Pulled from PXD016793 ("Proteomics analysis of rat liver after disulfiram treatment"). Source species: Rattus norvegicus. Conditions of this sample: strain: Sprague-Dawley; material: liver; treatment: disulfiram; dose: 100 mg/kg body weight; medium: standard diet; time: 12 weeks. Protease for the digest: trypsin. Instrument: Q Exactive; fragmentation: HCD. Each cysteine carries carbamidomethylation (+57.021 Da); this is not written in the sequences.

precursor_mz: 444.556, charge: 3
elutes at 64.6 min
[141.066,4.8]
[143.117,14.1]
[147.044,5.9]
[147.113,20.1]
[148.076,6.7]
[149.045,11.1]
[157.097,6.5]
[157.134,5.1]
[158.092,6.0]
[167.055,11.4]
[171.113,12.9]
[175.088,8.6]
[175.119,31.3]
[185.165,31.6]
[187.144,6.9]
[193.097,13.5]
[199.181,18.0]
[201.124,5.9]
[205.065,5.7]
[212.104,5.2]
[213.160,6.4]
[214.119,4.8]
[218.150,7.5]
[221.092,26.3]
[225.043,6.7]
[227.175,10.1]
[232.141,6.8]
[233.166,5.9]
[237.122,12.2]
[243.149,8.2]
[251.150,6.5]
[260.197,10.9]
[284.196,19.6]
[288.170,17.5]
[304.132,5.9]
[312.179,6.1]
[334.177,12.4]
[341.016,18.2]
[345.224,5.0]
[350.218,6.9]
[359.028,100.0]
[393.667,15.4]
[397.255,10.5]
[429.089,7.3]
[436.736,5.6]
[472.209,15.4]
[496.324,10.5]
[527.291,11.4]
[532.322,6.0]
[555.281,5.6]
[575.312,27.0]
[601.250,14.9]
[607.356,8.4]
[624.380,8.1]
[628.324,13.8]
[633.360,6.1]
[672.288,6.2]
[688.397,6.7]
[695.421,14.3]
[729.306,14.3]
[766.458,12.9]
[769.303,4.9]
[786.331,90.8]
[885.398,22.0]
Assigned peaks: y1 (175.119), y2 (312.179), y3 (472.209), y4 (601.250), y5 (672.288), y6 (729.306), y7 (786.331), y7^2+ (393.667), y8 (885.398), b2 (221.092), b3 (334.177), y1-17 (158.092), y7-17 (769.303), a2 (193.097), internal-VGG (214.119), internal-GLL (284.196)
Rank 1: YGLLVGGAECHR, 99%
Modified residues: only the fixed ones
Chemical formula: C57H90N18O17S
Explained intensity: 35%
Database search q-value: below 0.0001
Source protein: Nicotinate-nucleotide pyrophosphorylase [carboxylating] (Qprt, Q5I0M2)